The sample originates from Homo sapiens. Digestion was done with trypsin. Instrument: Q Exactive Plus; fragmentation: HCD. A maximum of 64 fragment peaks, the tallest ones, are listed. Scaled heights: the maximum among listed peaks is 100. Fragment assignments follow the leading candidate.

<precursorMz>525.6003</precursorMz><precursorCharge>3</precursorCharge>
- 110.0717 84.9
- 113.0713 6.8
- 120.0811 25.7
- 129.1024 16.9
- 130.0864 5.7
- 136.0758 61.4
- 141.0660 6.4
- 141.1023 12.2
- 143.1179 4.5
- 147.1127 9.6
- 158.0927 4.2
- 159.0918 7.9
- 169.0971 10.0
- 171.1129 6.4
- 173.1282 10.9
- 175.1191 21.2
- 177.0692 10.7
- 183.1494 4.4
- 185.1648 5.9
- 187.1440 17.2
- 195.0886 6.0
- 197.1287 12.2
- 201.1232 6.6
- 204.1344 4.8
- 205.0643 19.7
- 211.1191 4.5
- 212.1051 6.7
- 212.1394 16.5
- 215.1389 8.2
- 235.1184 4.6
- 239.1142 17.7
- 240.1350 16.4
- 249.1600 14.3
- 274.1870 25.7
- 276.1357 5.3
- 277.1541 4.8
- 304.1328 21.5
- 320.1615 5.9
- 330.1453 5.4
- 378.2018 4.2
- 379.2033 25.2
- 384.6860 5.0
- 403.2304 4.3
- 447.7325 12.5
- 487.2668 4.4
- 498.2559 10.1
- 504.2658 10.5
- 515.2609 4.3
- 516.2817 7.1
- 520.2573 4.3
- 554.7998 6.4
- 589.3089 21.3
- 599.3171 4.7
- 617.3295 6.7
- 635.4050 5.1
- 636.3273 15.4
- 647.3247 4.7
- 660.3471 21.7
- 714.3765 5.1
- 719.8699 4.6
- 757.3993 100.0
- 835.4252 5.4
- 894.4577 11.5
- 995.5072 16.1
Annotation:
  175.12 y1 +R
  274.19 y2 +V
  403.23 y3 +E
  589.31 y4 +W
  660.35 y5 +A
  757.40 y6 +P
  379.20 y6(2+)
  894.46 y7 +H
  447.73 y7(2+)
  995.51 y8 +T
  498.26 y8(2+)
  554.80 y9(2+) +I
  636.33 y10(2+) +Y
  714.38 y12(2+) +GV
  205.06 b2 +M[+15.9949]G
  304.13 b3 +V
  158.09 y1-17
  141.07 b2-64
  240.14 b3-64
  516.28 b5-64
  617.33 b6-64
  177.07 a2
  276.14 a3
  504.27 p-64(3+)
  141.10 PA-28 internal
  169.10 PA internal
  187.14 IT-28 internal
  197.13 IT-18 internal
  211.12 TH-28 internal
  215.14 IT internal
  235.12 HP internal
  239.11 TH internal
  249.16 YI-28 internal
  277.15 YI internal
  320.16 GVY internal
  378.20 YIT internal
  515.26 YITH internal
  110.07 imm(H)
  136.08 imm(Y)
  159.09 imm(W)
Proposed sequence: M[+15.9949]GVYITHPAWEVR - 99%
Mods: oxidation on M1
Chemical formula: C72H107N19O19S
Monoisotopic mass: 1573.7711 Da
Explained intensity: 79%
Backbone bonds with an ion: 12 of 12
Order taken from the database: none